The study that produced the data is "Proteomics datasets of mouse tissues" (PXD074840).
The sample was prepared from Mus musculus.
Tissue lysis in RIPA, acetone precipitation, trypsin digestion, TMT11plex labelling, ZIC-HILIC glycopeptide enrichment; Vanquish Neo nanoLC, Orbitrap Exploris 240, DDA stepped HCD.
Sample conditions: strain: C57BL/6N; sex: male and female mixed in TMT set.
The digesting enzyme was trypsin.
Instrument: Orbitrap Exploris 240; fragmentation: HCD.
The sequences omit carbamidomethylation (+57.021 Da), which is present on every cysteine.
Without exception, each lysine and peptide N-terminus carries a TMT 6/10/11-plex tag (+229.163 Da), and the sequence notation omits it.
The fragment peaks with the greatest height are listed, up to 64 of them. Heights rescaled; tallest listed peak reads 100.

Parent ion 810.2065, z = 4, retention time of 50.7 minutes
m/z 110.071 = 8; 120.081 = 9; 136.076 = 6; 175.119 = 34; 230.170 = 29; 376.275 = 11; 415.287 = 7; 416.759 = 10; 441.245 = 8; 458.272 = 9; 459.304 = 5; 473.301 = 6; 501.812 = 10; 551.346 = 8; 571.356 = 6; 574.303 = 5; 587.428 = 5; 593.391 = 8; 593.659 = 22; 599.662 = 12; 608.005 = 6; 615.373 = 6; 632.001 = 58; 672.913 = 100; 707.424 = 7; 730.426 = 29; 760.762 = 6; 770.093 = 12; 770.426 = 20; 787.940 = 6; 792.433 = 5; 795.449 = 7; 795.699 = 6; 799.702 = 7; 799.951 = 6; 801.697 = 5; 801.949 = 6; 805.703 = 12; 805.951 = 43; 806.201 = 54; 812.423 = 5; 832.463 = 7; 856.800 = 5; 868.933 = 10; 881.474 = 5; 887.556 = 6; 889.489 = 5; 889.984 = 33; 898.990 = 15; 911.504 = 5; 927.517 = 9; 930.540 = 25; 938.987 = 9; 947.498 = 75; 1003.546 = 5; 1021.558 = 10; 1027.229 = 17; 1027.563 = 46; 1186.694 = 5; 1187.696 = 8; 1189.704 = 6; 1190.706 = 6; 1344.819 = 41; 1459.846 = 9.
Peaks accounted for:
- y1 +R, 175.119
- y4 +PSV, 458.272
- y5 +L, 571.356
- y8 +PYV, 930.540
- y10 +GK, 1344.819
- y10²⁺, 672.913
- y11 +N(+0.98), 1459.846
- y11²⁺, 730.426
- y12²⁺ +D, 787.940
- b1 +K, 587.428
- b3²⁺ +MN, 416.759
- b4²⁺ +L, 473.301
- b5²⁺ +G, 501.812
- b6²⁺ +V, 551.346
- b8²⁺ +GA, 615.373
- b11²⁺ +YRD, 832.463
- b12²⁺ +D, 889.984
- b12³⁺, 593.659
- b13²⁺ +N(+0.98), 947.498
- b13³⁺, 632.001
- b15³⁺ +GK, 770.093
- b17³⁺ +PY, 856.800
- b19³⁺ +VL, 927.517
- y4-NH3, 441.245
- b12-NH3²⁺, 881.474
- b13-NH3²⁺, 938.987
- precursor-H2O⁴⁺, 805.703
- precursor-NH3⁴⁺, 805.951
- internal-GK, 415.287
- immonium Y, 136.076
- tag ion, 230.170
- b15³⁺ iso1, 770.426
- precursor-NH3⁴⁺ iso1, 806.201
Suggested sequence: KMNLGVGAYRDDN(+0.98)GKPYVLPSVR
ID confidence: 0.99
Formula: C136[13C]12H240N35[15N]3O40S
Mass error: +0.6 ppm
Share of listed intensity explained: 73%
Source protein: Aspartate aminotransferase, mitochondrial (Got2, P05202)
Protein positions: 59-81
Organism: Mus musculus
Observed mass: 3236.797 Da
Order not fixed by the main ion series: M2-N3, G7-A8, Y9-D11, G14-K15, P16-Y17, P20-V22